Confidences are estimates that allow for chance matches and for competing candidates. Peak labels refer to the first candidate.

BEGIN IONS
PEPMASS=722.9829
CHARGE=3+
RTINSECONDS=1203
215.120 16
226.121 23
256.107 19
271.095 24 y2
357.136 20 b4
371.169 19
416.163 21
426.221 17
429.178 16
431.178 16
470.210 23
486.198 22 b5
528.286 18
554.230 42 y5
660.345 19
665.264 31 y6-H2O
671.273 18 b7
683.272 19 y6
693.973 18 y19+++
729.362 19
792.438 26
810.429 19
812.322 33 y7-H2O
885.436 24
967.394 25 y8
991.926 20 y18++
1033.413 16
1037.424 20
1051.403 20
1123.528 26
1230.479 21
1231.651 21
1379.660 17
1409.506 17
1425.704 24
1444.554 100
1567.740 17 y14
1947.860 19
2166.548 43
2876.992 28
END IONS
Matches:
#1 SPGDENAESSIIHFEPGEDH, 90%
Modified residues: none
Theoretical neutral mass: 2165.9138 Da
Species: Homo sapiens
Observed mass: 2165.927 Da
Stretches of unproven order: G3-D4, E8-I12, H13-F14, P16-E18, D19-H20

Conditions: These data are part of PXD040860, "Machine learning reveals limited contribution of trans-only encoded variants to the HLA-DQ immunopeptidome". The sample was obtained from Homo sapiens. The sample: run type: fraction series; strain: IHW09031; material: HLA-homozygous B lymphoblastoid cells; medium: RPMI with 15% fetal bovine serum and sodium pyruvate; extract: HLA-DQ-bound peptides (SPVL3 antibody affinity eluate); fraction: RP-HPLC fraction 20. No protease digestion was performed before the peptides were measured. Recorded on TripleTOF 5600.